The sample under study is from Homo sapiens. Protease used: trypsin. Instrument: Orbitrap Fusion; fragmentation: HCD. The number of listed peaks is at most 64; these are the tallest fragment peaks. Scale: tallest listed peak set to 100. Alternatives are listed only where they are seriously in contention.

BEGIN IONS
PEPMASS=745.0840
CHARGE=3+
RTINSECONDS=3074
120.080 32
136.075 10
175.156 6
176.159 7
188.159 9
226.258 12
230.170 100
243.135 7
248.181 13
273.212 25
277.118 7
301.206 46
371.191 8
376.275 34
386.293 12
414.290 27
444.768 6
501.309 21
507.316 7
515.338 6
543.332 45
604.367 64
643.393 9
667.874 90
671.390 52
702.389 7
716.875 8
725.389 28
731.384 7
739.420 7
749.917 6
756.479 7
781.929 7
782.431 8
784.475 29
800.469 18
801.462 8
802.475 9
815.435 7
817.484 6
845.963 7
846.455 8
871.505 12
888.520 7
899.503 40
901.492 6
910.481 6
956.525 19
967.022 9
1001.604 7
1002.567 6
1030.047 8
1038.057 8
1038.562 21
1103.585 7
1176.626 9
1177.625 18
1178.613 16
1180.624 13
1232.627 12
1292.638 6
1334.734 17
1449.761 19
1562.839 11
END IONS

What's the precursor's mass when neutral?
The expression (m/z − 1.00728) × 3 evaluates to 2232.230 Da.

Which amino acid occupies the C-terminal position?
Lysine (K)

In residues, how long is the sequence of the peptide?
It contains 16 residues.

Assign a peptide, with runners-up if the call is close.
(tmt)-ALEQLN(deam)GFELAGRPMK(tmt), probability 99%

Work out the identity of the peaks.
y1 376.28; y2 507.32; y3 604.37; y5 817.48; y6 888.52; y6++ 444.77; y7 1001.60; y7++ 501.31; y10 1334.73; y10++ 667.87; y11 1449.76; y11++ 725.39; y12 1562.84; y12++ 781.93; y13++ 845.96; y14++ 910.48; y15++ 967.02; b1 301.21; b2 414.29; b3 543.33; b4 671.39; b5 784.48; b6 899.50; b7 956.53; b8 1103.59; b9 1232.63; b13++ 815.44; y5-NH3 800.47; y6-NH3 871.51; y11-NH3++ 716.88; a1 273.21; a2 386.29; a3 515.34; a4 643.39; a5 756.48; internal-LE 243.14; internal-FE 277.12; internal-LEQ 371.19; imm F 120.08; cleaved tag 230.17; y12++ iso1 782.43

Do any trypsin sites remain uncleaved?
There are none.

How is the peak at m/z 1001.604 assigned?
The peak at m/z 1001.604 is assigned to y7, which represents the last 7 residues (LAGRPMK), charge 1+.

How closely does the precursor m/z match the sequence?
Expected m/z 745.0853; deviation -1.8 ppm.